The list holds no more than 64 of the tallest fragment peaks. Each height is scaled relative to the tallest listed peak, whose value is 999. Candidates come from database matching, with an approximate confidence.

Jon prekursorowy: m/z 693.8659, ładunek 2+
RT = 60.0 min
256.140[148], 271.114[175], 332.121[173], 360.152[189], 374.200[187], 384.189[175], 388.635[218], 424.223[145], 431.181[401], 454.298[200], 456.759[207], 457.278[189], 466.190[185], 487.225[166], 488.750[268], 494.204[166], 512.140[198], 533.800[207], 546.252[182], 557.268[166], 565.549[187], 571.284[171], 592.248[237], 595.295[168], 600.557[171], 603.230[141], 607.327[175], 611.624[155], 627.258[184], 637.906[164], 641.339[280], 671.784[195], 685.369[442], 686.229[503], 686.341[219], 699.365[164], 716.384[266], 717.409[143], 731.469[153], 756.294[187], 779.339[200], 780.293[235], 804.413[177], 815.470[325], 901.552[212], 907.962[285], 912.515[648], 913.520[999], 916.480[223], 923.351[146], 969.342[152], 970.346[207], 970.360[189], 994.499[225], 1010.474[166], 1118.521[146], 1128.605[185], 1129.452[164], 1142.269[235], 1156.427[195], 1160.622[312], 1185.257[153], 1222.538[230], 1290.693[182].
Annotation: -
Suggested sequence: unassigned
Measured neutral mass: 1385.717 Da

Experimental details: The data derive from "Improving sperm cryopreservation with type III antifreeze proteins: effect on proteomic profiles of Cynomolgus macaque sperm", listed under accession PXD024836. Conditions of this sample: organism: Macaca fascicularis; material: sperm. Peptides were produced with trypsin as the protease. These spectra were measured on timsTOF Pro.